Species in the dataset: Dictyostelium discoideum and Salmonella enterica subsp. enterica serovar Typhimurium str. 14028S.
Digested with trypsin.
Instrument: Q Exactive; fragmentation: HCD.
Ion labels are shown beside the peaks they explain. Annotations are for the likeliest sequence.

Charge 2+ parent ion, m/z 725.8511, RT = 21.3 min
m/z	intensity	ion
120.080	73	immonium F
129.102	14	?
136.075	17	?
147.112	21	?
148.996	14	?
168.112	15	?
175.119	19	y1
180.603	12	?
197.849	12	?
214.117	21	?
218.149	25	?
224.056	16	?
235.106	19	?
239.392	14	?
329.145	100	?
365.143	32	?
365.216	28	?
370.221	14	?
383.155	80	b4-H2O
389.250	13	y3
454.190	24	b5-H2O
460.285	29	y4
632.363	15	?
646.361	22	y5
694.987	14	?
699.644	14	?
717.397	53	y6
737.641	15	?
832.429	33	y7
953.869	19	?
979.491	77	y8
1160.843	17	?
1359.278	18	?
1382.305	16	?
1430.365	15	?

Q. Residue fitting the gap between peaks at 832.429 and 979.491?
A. The peaks are 147.062 apart, matching phenylalanine (F) with residue mass 147.068.

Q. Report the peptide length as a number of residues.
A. Residues: 13.

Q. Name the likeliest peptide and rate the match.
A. [Gln->pyro-Glu]-QSTTAFDAWATLR (0.99)